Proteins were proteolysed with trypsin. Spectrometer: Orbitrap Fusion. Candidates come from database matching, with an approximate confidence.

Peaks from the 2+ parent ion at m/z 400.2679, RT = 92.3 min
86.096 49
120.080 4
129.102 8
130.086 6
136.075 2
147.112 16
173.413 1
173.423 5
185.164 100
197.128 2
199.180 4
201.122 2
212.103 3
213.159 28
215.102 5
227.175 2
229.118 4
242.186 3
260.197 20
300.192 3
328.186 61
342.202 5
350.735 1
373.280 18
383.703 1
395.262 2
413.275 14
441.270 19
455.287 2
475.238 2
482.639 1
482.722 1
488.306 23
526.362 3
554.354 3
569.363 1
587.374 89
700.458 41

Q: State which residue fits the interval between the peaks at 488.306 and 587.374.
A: The gap amounts to 99.068; the matching residue is valine (V) at residue mass 99.068.

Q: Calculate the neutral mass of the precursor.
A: Applying (m/z − 1.00728) × 2 yields 798.521 Da.

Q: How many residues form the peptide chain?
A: A total of 7 residues.

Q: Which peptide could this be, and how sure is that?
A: VLVDLIK (confidence 99%)

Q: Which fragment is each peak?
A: 86.096 immonium L/I; 129.102 y1-H2O+; 130.086 y1-NH3+; 147.112 y1+; 185.164 a2+; 199.180 int(LI-CO); 201.122 int(DL-CO); 213.159 b2+; 215.102 int(VD); 227.175 int(LI); 229.118 int(DL); 242.186 y2-H2O+; 260.197 y2+; 328.186 int(LVD); 342.202 int(DLI); 350.735 y6++; 373.280 y3+; 441.270 int(LVDL); 488.306 y4+; 569.363 y5-H2O+; 587.374 y5+; 700.458 y6+

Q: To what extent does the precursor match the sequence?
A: Calc. m/z 400.2680, error -0.3 ppm.

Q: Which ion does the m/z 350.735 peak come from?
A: The ion observed at m/z 350.735 is y6++. It represents the last 6 residues (LVDLIK), charge 2+.

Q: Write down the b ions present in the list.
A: b2.